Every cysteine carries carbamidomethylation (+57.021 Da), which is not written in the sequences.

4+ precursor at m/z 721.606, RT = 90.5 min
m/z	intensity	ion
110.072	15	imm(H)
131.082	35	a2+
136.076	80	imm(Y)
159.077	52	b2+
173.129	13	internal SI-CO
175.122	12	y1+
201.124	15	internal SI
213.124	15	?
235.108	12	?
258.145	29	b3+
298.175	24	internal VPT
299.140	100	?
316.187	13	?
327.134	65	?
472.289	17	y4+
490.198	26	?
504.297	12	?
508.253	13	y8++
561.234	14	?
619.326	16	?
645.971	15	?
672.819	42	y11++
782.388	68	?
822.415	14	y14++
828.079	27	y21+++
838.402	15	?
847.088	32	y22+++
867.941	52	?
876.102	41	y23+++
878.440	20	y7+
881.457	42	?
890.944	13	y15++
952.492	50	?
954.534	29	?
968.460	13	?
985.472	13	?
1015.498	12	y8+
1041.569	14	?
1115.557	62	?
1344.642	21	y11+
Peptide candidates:
1. SAVSGPAEYLQHSIVPTMHYQDSLPR: 0.90
Molecular formula: C127H195N35O40S; Calculated monoisotopic mass: 2882.4021 Da; Backbone bonds with an ion: 11 of 25; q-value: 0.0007; From protein: Carnitine O-palmitoyltransferase 2, mitochondrial (Cpt2, P52825); Position in protein: 26-51; Taxon: Mus musculus; Precursor neutral mass: 2882.395 Da; Order not shown by the fragments: S1-A2, P6-Q11, S13-V15, P16-M18, Y20-D22, S23-P25

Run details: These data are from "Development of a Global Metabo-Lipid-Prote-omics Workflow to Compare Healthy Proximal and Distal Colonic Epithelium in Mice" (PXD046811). The sample was prepared from Mus musculus. Experimental condition: genotype: wild type; health: healthy. The proteins underwent trypsin digestion. Instrument: Q Exactive HF-X, HCD.